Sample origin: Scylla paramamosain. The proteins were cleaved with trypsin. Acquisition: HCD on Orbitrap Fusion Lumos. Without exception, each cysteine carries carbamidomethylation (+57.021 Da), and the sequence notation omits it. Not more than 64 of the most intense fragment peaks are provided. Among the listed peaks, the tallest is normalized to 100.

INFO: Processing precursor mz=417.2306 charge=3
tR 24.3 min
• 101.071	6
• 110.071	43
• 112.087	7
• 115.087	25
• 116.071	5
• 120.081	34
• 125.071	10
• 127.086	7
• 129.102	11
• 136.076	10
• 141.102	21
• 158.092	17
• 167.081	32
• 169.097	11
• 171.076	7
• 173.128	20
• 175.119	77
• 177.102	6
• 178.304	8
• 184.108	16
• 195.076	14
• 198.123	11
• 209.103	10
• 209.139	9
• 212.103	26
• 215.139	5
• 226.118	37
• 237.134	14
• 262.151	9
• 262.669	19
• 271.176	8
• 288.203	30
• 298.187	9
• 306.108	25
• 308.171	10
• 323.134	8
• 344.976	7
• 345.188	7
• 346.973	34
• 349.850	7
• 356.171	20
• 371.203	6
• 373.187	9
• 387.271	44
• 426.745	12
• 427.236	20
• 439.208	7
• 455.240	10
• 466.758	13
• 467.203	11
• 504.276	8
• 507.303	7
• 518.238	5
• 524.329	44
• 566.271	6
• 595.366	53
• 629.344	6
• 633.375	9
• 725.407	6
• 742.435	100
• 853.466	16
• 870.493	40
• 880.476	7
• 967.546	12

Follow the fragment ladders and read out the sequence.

The neutral mass calculated from the precursor m/z 417.2306 and charge 3+ is 1248.670 Da.

y ions read from the C-terminal end; the starting point is water plus a proton (19.018):
y1 175.119: +156.101 = R
y2 288.203: +113.084 = L/I
y3 387.271: +99.068 = V
y4 524.329: +137.058 = H
y5 595.366: +71.037 = A
y6 742.435: +147.069 = F
y7 870.493: +128.058 = Q
y8 967.546: +97.053 = P
MH+ minus the last y ion: 282.13 = a gap of unknown composition

From these steps alone: {282.13}PQFAHVLR. L = Leu or Ile.

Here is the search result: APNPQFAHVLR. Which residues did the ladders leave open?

APN accounts for the 282.13 gap (calc. 282.133).
Total: 1248.673 Da calculated, 1248.670 Da from the precursor.

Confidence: confident, 99%
Peak assignments: 101.071 [imm. Q]; 110.071 [imm. H]; 112.087 [imm. R-NH3]; 120.081 [imm. F]; 141.102 [a2]; 158.092 [y1-NH3]; 169.097 [b2]; 175.119 [y1]; 184.108 [int. PN-CO]; 198.123 [int. PQ-CO]; 209.103 [int. AH]; 209.139 [int. HV-CO]; 212.103 [int. PN]; 226.118 [int. PQ]; 237.134 [int. HV]; 262.669 [y4++]; 271.176 [y2-NH3]; 288.203 [y2]; 298.187 [y5++]; 308.171 [int. AHV]; 356.171 [int. FAH]; 373.187 [int. PQF]; 387.271 [y3]; 427.236 [y7-NH3++]; 455.240 [int. FAHV]; 507.303 [y4-NH3]; 524.329 [y4]; 595.366 [y5]; 725.407 [y6-NH3]; 742.435 [y6]; 853.466 [y7-NH3]; 870.493 [y7]; 967.546 [y8]